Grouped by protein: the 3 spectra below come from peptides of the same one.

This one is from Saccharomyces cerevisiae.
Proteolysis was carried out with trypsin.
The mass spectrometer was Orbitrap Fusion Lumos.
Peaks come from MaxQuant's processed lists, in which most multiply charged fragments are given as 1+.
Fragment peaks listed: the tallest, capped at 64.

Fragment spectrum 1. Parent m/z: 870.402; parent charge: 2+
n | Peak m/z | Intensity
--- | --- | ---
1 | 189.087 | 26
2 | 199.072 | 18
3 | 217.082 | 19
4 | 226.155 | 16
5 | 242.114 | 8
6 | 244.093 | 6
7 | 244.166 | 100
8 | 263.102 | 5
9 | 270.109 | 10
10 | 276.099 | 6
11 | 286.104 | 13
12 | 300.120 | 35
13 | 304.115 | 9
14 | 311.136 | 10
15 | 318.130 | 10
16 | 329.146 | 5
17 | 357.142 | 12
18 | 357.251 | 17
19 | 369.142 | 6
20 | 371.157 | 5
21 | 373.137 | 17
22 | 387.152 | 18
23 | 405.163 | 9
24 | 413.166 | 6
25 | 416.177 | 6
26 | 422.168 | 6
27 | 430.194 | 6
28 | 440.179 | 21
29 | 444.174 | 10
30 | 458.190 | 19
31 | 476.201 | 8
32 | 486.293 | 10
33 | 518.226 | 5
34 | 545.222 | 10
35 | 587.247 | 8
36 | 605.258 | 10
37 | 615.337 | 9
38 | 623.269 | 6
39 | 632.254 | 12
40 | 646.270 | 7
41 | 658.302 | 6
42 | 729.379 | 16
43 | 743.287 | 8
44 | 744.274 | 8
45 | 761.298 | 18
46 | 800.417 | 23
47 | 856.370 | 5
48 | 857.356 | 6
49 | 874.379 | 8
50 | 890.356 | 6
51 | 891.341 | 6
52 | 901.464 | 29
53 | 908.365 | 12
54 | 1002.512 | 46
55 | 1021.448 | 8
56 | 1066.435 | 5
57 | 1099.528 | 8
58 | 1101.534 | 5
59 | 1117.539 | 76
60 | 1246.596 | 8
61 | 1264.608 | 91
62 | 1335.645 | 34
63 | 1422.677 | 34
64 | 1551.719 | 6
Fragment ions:
y2 +PK: 244.166
y3 +I: 357.251
y4 +E: 486.293
y5 +E: 615.337
y6 +N: 729.379
y7 +A: 800.417
y8 +T: 901.464
y9 +T: 1002.512
y10 +D: 1117.539
y11 +F: 1264.608
y12 +A: 1335.645
y13 +S: 1422.677
y14 +E: 1551.719
b2 +TS: 189.087
b3 +E: 318.130
b4 +S: 405.163
b5 +A: 476.201
b6 +F: 623.269
y2-H2O: 226.155
y10-H2O: 1099.528
y11-H2O: 1246.596
b3-H2O: 300.120
b4-H2O: 387.152
b5-H2O: 458.190
b6-H2O: 605.258
int(SE-H2O): 199.072
int(SE): 217.082
int(NE): 244.093
int(FD): 263.102
int(SES-H2O): 286.104
int(SES): 304.115
int(NEE): 373.137
int(TANE): 416.177
int(ANEE): 444.174
What it could be: {"TSESAFDTTANEEIPK": "99%"}

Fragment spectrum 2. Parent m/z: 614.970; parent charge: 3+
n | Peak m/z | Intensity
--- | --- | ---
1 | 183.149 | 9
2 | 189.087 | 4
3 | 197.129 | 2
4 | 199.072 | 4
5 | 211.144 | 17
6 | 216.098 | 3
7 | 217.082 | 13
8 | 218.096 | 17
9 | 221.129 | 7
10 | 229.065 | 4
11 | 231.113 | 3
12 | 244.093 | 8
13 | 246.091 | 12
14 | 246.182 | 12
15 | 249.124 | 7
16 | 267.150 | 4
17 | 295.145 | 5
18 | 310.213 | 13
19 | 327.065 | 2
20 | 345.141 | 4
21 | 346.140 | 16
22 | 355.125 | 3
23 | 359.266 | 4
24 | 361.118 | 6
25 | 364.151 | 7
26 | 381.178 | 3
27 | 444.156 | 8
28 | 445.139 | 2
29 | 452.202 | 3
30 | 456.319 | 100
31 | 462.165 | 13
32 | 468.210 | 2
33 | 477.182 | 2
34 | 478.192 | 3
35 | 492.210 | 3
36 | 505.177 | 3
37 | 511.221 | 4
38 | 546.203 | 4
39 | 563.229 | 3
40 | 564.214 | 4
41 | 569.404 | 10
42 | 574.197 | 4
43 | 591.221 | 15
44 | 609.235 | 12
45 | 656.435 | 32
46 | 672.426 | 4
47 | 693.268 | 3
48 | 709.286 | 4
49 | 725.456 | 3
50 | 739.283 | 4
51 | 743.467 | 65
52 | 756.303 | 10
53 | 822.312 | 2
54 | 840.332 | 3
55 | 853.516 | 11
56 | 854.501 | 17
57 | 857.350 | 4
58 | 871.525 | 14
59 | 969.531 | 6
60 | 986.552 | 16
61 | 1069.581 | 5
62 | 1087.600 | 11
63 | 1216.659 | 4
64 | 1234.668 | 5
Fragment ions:
y2 +VK: 246.182
y3 +L: 359.266
y4 +P: 456.319
y5 +I: 569.404
y6 +S: 656.435
y7 +S: 743.467
y8 +Q: 871.525
y9 +D: 986.552
y10 +T: 1087.600
y11 +F: 1234.668
b2 +NM: 246.091
b3 +D: 361.118
b4 +T: 462.165
b5 +F: 609.235
b6 +F: 756.303
b7 +T: 857.350
y7-H2O: 725.456
y8-H2O: 853.516
y8-NH3: 854.501
y9-NH3: 969.531
y10-H2O: 1069.581
y11-H2O: 1216.659
b2-NH3: 229.065
b4-H2O: 444.156
b4-NH3: 445.139
b5-H2O: 591.221
b6-NH3: 739.283
b7-NH3: 840.332
a2: 218.096
int(IP-CO): 183.149
int(DT-CO): 189.087
int(DT-H2O): 199.072
int(IP): 211.144
int(QS): 216.098
int(DT): 217.082
int(TF-CO): 221.129
int(TF-H2O): 231.113
int(DQ): 244.093
int(TF): 249.124
int(FF-CO): 267.150
int(FF): 295.145
int(PLV): 310.213
int(TDQ): 345.141
int(DTF-H2O): 346.140
int(DTF): 364.151
int(FTDQ): 492.210
int(DTFF): 511.221
What it could be: {"NMDTFFTDQSSIPLVK": "99%"}

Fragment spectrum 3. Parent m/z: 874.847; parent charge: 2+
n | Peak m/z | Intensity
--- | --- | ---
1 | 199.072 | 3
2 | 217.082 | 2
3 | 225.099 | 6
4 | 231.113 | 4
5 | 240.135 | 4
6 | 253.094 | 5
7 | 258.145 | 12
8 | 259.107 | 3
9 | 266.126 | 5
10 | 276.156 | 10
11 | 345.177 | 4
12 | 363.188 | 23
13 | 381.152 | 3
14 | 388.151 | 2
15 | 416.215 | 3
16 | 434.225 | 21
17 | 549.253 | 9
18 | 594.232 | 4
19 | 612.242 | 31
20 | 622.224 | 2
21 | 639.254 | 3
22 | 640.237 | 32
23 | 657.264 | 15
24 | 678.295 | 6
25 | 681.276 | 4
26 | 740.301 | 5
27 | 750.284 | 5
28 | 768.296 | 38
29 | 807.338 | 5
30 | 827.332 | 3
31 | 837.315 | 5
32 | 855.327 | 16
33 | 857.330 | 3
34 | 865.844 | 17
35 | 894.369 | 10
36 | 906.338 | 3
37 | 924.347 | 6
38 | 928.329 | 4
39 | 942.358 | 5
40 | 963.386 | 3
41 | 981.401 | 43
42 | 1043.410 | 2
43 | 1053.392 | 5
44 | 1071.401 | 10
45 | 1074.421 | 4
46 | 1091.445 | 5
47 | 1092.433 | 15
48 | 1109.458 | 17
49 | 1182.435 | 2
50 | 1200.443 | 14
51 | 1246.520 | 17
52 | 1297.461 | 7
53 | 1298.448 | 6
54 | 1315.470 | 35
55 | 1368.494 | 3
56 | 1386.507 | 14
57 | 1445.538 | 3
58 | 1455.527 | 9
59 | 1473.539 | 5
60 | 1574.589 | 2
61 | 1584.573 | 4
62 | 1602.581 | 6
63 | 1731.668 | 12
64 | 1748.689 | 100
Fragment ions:
y2 +EK: 276.156
y3 +S: 363.188
y4 +A: 434.225
y5 +D: 549.253
y6 +E: 678.295
y7 +E: 807.338
y8 +S: 894.369
y9 +S: 981.401
y10 +Q: 1109.458
y11 +H: 1246.520
y12^2 +D: 681.276
b2 +(-17.03)-QF: 259.107
b3 +E: 388.151
b5 +DH: 640.237
b6 +Q: 768.296
b7 +S: 855.327
b8 +S: 942.358
b9 +E: 1071.401
b10 +E: 1200.443
b11 +D: 1315.470
b12 +A: 1386.507
b13 +S: 1473.539
b14 +E: 1602.581
y2-H2O: 258.145
y3-H2O: 345.177
y4-H2O: 416.215
y9-H2O: 963.386
y10-H2O: 1091.445
y10-NH3: 1092.433
b5-H2O: 622.224
b6-H2O: 750.284
b7-H2O: 837.315
b8-H2O: 924.347
b9-H2O: 1053.392
b10-H2O: 1182.435
b11-H2O: 1297.461
b11-NH3: 1298.448
b12-H2O: 1368.494
b13-H2O: 1455.527
b14-H2O: 1584.573
a2: 231.113
a5: 612.242
a6: 740.301
a7: 827.332
a9: 1043.410
a13: 1445.538
a14: 1574.589
precursor-H2O^2: 865.844
precursor: 1748.689
int(SE-H2O): 199.072
int(SE): 217.082
int(DH-CO): 225.099
int(DH): 253.094
int(HQ): 266.126
int(DHQ): 381.152
What it could be: {"(-17.03)-QFEDHQSSEEDASEK": "99%"}

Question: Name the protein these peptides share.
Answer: Nucleoporin NUP159 (NUP159, P40477).

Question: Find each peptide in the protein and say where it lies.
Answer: TSESAFDTTANEEIPK (948-963), QFEDHQSSEEDASEK (1035-1049), NMDTFFTDQSSIPLVK (1234-1249).

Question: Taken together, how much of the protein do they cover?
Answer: 3% coverage, from 47 of 1460 residues.